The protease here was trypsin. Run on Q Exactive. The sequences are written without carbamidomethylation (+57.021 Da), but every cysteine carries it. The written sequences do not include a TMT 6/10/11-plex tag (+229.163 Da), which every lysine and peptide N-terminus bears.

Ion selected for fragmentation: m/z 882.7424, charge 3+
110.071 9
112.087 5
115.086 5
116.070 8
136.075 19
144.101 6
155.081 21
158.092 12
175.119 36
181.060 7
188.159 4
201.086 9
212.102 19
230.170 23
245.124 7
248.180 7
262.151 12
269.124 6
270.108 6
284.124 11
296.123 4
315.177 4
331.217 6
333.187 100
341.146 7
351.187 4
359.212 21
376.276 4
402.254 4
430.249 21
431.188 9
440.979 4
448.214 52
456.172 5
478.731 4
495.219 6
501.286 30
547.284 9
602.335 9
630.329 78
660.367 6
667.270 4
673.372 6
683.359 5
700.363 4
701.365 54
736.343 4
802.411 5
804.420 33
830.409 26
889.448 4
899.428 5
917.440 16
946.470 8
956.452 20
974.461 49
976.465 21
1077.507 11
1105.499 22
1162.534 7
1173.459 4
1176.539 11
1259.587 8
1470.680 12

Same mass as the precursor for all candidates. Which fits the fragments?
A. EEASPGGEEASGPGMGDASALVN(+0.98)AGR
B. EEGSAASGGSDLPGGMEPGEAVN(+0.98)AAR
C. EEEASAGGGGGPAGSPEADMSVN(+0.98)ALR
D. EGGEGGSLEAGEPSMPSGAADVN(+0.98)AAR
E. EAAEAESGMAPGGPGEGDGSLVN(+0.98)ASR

Select E (EAAEAESGMAPGGPGEGDGSLVN(+0.98)ASR). b and y ions matched in the spectrum: 3 for A, 4 for B, 3 for C, 2 for D and 21 for E.

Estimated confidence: 0.99
Marked peaks:
112.087  immonium R-NH3
155.081  internal-PG
158.092  y1-NH3
175.119  y1
201.086  internal-AE
212.102  internal-PGG
230.170  tag ion
245.124  y2-NH3
262.151  y2
269.124  internal-GGPG
284.124  internal-PGE
315.177  y3-H2O
331.217  a1
333.187  y3
341.146  internal-GPGE
359.212  b1
402.254  a2
430.249  b2
431.188  y4-NH3
448.214  y4
456.172  internal-PGEGD
495.219  internal-PGGPGE
501.286  b3
547.284  y5
602.335  a4
630.329  b4
660.367  y6
673.372  a5
683.359  b5-H2O
701.365  b5
802.411  a6
804.420  y8
830.409  b6
889.448  a7
899.428  b7-H2O
917.440  b7
946.470  a8
956.452  b8-H2O
974.461  b8
976.465  y10
1077.507  a9
1105.499  b9
1162.534  y12
1176.539  b10
1259.587  y13
1470.680  y16